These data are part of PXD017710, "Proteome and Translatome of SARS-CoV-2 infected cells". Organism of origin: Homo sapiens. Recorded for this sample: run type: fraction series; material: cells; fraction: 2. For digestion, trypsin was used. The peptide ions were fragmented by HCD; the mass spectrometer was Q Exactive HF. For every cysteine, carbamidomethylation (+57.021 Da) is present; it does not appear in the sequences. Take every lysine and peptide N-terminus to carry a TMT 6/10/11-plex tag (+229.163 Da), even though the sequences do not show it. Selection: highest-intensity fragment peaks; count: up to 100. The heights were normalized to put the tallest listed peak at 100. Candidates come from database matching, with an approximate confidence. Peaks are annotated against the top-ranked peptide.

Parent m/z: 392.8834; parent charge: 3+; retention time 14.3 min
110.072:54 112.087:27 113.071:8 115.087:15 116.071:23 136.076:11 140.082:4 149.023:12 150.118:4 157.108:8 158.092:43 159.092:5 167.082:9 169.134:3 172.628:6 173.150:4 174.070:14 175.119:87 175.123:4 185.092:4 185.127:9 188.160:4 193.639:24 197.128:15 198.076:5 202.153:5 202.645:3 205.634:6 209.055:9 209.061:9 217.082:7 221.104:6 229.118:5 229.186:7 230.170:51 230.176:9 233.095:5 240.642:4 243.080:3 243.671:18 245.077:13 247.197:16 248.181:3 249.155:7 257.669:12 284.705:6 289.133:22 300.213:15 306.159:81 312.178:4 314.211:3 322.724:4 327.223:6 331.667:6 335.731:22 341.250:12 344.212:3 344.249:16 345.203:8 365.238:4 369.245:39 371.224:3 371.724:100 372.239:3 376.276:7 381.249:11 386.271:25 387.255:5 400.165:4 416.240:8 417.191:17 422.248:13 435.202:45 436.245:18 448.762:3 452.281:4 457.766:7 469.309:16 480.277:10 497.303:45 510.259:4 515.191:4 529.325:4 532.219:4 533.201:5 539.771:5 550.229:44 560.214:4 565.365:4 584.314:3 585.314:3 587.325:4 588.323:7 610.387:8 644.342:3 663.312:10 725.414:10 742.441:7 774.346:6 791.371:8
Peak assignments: 175.119: y1; 306.159: y2; 435.202: y3; 550.229: y4; 663.312: y5; 791.371: y6; 386.271: b1; 193.639: b1^2; 257.669: b2^2; 314.211: b3^2; 742.441: b4; 371.724: b4^2; 436.245: b5^2; 157.108: y1-H2O; 158.092: y1-NH3; 289.133: y2-NH3; 417.191: y3-H2O; 532.219: y4-H2O; 533.201: y4-NH3; 774.346: y6-NH3; 497.303: b2-NH3; 249.155: b2-NH3^2; 610.387: b3-NH3; 725.414: b4-NH3; 217.082: internal DE-CO; 229.118: internal LD; 245.077: internal DE; 112.087: imm. R-NH3; 230.170: cleaved tag
Interpretation: RQLDEMR, 99%
Precursor mass error: -0.0 ppm; Cleavages seen: 6 of 6; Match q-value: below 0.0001; From protein: Phosphatidylinositol transfer protein alpha isoform (PITPNA, Q00169); Residues: 252-258; Organism: Homo sapiens; Order not shown by the fragments: none